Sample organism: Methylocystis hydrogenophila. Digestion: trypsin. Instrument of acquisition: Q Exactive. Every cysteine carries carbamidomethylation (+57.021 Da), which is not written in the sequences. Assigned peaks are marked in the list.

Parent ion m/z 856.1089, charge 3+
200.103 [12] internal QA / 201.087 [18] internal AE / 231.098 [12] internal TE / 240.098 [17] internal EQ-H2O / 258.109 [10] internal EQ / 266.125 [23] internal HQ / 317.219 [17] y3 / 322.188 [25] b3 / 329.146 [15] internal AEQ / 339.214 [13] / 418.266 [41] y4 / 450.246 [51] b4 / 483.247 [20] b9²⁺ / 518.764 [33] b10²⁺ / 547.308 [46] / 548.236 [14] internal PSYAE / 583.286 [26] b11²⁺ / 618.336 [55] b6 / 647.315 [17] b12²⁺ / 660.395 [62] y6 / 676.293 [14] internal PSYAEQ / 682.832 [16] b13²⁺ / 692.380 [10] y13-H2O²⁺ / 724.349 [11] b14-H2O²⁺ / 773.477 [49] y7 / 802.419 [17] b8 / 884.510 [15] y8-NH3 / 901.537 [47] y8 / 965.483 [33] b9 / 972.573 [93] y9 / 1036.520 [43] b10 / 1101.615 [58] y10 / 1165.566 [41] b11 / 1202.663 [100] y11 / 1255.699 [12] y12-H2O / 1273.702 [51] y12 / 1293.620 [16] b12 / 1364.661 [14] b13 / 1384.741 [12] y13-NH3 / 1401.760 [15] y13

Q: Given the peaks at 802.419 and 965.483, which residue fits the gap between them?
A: Observed difference: 163.064. Matching residue: tyrosine (Y). Residue mass: 163.063.

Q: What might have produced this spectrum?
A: AIHQPAPSYAEQATEAQILETGIK (99%)

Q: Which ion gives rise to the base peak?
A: Assignment for m/z 1202.663: y11, i.e. the last 11 residues (TEAQILETGIK), charge 1+.